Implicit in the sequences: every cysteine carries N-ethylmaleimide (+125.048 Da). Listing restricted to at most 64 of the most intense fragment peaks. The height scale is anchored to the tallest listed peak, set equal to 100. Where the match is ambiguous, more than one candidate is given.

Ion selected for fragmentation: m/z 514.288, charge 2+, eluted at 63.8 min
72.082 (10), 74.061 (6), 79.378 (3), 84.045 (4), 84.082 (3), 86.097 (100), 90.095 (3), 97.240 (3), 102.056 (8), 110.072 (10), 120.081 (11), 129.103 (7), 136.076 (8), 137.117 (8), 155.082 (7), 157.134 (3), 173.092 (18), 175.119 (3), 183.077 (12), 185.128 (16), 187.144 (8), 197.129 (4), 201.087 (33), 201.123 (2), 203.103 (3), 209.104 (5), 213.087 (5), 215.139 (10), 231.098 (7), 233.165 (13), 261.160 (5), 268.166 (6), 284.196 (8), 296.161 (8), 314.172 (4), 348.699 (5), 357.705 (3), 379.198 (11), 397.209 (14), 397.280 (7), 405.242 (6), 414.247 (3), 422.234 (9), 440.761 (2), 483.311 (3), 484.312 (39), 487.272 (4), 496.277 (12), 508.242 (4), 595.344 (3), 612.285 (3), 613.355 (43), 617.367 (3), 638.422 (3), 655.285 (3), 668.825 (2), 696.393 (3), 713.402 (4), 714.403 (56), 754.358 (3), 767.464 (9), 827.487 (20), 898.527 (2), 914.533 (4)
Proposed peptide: EALTESLVR[Label:13C(6)15N(4)] [99%]
Chemical formula: C37[13C]6H76N8[15N]4O16
Bond coverage: 8 of 8
From protein: Signal recognition particle receptor subunit alpha homolog (SrpRalpha, Q9U5L1)
Species: Drosophila melanogaster
Fragment ions: imm V at 72.082; imm T at 74.061; imm E-18 at 84.045; imm L/I at 86.097; a1 at 102.056; a2 at 173.092; b2-18 at 183.077; y1 at 185.128; LT-28 internal at 187.144; LT-18 internal at 197.129; b2 at 201.087; SL internal at 201.123; TE-28 internal at 203.103; TE-18 internal at 213.087; LT internal at 215.139; TE internal at 231.098; y2 at 284.196; b3-18 at 296.161; b3 at 314.172; y6-18(2+) at 348.699; y6(2+) at 357.705; b4-18 at 397.209; y3 at 397.280; y7-18(2+) at 405.242; y7(2+) at 414.247; y8-18(2+) at 440.761; y4 at 484.312; y5-18 at 595.344; y5 at 613.355; y6-18 at 696.393; y6 at 714.403; y7 at 827.487; y8 at 898.527

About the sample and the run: Derived from Drosophila melanogaster. Sample conditions: strain: S2R+; material: cells; silac mix: Hakai knockdown (heavy) vs lacZ control knockdown (light), forward. Protein cleavage by trypsin. Precursors were fragmented using HCD; instrument: Q Exactive Plus.